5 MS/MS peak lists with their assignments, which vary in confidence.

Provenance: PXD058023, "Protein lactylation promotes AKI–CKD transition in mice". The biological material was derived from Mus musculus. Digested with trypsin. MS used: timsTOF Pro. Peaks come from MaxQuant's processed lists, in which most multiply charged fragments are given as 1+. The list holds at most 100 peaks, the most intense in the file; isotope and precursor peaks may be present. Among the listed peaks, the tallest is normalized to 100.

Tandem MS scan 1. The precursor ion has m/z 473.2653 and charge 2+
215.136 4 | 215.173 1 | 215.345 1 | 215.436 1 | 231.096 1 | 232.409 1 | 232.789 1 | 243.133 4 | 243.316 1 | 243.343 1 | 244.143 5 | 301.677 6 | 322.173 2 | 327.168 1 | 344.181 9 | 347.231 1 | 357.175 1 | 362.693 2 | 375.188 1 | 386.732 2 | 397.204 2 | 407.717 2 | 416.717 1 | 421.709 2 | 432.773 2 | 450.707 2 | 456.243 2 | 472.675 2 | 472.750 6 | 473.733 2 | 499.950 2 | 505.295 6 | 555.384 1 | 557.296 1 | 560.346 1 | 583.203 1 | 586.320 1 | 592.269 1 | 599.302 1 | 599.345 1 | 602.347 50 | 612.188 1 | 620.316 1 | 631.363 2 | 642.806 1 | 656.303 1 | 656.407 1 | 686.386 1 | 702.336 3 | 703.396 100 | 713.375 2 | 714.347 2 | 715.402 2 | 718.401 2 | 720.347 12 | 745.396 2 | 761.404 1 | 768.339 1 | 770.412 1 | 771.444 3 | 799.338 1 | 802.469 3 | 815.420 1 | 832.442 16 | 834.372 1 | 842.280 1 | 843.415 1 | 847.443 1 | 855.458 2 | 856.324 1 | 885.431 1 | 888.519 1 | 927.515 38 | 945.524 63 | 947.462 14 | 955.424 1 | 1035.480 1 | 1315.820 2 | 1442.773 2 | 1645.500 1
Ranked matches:
#1 LETPSAK(lac)K (confidence 0.55)
#2 LETPSAKK(lac) (confidence 0.20)
#3 something unlisted (confidence 0.25)
Localization is not certain.
Interpreted peaks for the leading candidate:
347.231	y2
505.295	y4
602.347	y5
301.677	y5^2+
703.396	y6
832.442	y7
416.717	y7^2+
243.133	b2
344.181	b3
599.302	b6
244.143	y4-H2O^2+
815.420	y7-NH3
407.717	y7-H2O^2+
215.136	a2
945.524	prec
231.096	ET internal
357.175	TPSA internal
456.243	PSAK(lac) internal

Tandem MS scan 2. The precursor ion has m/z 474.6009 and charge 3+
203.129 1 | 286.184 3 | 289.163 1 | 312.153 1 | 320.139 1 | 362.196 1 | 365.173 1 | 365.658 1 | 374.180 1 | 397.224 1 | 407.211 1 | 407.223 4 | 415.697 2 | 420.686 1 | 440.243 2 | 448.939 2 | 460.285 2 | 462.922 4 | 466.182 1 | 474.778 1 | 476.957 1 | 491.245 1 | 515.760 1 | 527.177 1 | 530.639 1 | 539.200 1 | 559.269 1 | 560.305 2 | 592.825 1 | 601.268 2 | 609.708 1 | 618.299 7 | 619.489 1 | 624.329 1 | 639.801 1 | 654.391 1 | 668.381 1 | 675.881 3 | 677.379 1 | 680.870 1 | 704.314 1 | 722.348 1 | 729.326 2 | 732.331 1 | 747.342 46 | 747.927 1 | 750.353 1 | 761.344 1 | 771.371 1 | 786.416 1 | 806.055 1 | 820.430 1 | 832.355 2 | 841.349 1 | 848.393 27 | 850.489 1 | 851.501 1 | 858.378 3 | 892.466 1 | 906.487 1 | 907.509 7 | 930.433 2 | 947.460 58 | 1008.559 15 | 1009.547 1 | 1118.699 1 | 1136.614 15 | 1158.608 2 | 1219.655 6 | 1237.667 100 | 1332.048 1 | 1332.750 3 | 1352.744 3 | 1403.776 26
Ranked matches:
#1 ALTQTGGPHVK(hib)AR (confidence 0.90)
Interpreted peaks:
460.285	y3
850.489	y7
907.509	y8
1008.559	y9
1136.614	y10
1237.667	y11
675.881	y12^2+
624.329	b12^2+
560.305	y10-NH3^2+
1219.655	y11-H2O
1332.750	y12-H2O
1158.608	b11-H2O

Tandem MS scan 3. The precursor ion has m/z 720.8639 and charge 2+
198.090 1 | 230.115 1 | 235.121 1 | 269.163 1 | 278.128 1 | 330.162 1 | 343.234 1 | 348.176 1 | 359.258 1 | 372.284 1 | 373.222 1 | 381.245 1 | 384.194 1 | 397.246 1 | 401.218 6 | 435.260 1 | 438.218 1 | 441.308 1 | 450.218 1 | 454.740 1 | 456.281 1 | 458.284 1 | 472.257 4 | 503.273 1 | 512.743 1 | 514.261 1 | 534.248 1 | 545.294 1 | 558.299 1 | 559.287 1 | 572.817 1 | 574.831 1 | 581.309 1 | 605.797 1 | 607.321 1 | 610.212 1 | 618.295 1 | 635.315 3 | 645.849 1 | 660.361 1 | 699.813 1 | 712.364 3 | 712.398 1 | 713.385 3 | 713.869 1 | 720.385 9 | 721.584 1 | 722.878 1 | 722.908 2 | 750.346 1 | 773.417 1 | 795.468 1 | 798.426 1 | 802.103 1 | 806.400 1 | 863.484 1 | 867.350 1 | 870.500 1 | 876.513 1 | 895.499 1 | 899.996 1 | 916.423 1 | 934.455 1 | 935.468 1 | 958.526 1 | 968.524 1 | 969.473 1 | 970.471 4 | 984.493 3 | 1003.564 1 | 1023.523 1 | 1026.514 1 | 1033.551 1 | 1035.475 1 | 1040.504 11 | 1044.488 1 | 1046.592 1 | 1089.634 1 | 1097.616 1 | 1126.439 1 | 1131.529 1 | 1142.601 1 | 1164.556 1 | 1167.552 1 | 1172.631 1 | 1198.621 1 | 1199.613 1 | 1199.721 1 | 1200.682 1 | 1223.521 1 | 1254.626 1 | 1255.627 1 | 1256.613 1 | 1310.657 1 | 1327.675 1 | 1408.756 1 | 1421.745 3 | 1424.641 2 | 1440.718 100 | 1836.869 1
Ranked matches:
#1 WK(hib)AYDATC(cam)LVK (confidence 0.40)
#2 something unlisted (confidence 0.60)
Interpreted peaks:
359.258	y3
806.400	y7
969.473	y8
1040.504	y9
1254.626	y10
401.218	b2
472.257	b3
635.315	b4
750.346	b5
384.194	b2-NH3
618.295	b4-NH3
373.222	a2
607.321	a4
712.364	prec-NH3^2+
1440.718	prec
1255.627	y10 isotope

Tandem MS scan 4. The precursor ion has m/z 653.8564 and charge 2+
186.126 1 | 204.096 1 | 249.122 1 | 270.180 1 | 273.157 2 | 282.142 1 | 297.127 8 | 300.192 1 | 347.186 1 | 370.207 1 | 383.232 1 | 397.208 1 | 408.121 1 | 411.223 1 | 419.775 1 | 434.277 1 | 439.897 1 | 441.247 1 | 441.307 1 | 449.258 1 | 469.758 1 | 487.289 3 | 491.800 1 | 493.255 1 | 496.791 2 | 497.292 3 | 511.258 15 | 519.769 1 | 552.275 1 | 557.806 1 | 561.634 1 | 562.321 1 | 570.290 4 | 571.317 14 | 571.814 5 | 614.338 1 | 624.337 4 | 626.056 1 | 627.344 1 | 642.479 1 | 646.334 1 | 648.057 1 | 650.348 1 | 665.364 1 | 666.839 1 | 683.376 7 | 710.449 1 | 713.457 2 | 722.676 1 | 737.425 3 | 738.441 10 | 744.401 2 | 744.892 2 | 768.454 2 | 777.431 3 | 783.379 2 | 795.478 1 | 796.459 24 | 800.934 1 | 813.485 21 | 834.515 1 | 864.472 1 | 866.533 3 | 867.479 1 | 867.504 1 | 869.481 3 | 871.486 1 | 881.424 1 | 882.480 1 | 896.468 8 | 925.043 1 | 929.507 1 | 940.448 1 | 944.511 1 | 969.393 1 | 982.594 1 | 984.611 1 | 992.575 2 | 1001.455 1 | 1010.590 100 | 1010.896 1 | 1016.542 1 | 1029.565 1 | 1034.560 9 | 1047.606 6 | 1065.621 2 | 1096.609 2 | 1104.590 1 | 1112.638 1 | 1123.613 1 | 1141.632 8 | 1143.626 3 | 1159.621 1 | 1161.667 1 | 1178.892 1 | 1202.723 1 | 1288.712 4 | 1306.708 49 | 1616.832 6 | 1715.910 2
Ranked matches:
#1 SGKPAELLK(hib)MF (confidence 0.90)
Interpreted peaks:
297.127	y2
511.258	y3
624.337	y4
737.425	y5
1034.560	y8
273.157	b3
370.207	b4
441.247	b5
570.290	b6
683.376	b7
796.459	b8
1010.590	b9
1141.632	b10
571.317	b10^2+
1016.542	y8-H2O
552.275	b6-H2O
665.364	b7-H2O
992.575	b9-H2O
496.791	b9-H2O^2+
497.292	b9-NH3^2+
1123.613	b10-H2O
562.321	b10-H2O^2+
982.594	a9
1306.708	prec
186.126	GK internal
411.223	PAEL internal
441.307	LLK(hib) internal
738.441	PAELLK(hib) internal
571.814	b10^2+ isotope

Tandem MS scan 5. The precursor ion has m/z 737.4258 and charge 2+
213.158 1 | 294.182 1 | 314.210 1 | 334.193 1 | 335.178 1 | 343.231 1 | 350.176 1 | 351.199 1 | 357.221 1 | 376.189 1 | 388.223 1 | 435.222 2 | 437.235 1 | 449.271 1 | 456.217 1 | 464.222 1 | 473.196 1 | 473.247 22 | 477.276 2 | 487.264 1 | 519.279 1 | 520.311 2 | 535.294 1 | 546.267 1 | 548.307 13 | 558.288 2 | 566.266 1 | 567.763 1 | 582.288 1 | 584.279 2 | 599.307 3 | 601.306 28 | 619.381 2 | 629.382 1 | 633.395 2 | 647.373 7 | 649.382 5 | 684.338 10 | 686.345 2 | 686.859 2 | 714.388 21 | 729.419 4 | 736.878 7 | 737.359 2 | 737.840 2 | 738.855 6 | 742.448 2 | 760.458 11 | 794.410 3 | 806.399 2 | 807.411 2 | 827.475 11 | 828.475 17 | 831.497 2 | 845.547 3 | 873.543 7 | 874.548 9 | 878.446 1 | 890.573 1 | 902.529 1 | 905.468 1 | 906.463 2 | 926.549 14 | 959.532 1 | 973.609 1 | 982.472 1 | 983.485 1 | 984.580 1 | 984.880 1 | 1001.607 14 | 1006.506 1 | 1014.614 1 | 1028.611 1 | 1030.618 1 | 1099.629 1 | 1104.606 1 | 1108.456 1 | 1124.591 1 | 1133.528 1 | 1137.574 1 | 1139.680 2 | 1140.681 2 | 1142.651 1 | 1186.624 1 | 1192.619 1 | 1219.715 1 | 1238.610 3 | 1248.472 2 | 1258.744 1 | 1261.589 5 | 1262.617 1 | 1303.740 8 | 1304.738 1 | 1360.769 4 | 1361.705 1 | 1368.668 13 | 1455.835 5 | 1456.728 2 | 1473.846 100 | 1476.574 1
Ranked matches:
#1 LGYK(hib)VLIQPSNR (confidence 0.90)
Interpreted peaks:
376.189	y3
473.247	y4
601.306	y5
714.388	y6
827.475	y7
926.549	y8
1303.740	y10
1360.769	y11
548.307	b4
647.373	b5
760.458	b6
873.543	b7
1001.607	b8
456.217	y4-NH3
584.279	y5-NH3
742.448	b6-H2O
984.580	b8-NH3
520.311	a4
619.381	a5
845.547	a7
973.609	a8
1473.846	prec
213.158	VL internal
314.210	K(hib)V internal
435.222	GYK(hib) internal
1304.738	y10 isotope